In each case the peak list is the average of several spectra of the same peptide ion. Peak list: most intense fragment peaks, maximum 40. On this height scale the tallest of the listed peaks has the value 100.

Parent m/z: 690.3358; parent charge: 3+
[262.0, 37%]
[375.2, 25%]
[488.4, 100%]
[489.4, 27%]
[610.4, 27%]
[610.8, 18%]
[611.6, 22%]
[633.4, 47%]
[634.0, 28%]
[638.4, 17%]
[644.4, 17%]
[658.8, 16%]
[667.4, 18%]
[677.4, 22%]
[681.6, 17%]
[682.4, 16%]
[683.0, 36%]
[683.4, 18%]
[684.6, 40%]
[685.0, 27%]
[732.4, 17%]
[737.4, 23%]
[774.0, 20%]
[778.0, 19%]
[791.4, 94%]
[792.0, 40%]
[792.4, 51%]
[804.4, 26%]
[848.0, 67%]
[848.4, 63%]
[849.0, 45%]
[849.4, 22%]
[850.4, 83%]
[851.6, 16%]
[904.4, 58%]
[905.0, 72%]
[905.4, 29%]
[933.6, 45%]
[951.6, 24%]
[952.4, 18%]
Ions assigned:
- 262.0: y2
- 375.2: y3
- 488.4: y4
- 644.4: y6
- 804.4: y7
- 933.6: y8
- 610.4: y11++
- 638.4: b5
- 737.4: b6
- 850.4: b7
- 951.6: b8
- 633.4: b11++
- 791.4: b14++
- 848.0: b15++
- 904.4: b16++
- 684.6: prec-H2O+++
- 489.4: y4 iso1
- 851.6: b7 iso1
- 952.4: b8 iso1
Sequence: M(+15.99)FVDEVITGQEC(+57.02)GVLLDK
Certainty: 99%
Lower-ranked matches: nothing close
Mods: oxidation on M1 and carbamidomethylation on C12; Calculated mass: 2067.9857 Da; Cleavages seen: 10 of 17; Residues whose order the peaks leave open: M1-E5, G9-Q10, G13-V14, D17-K18

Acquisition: Organism of origin: Danio rerio. Fragmentation was carried out by CID. The fragment scans are low resolution (about ±0.5 m/z).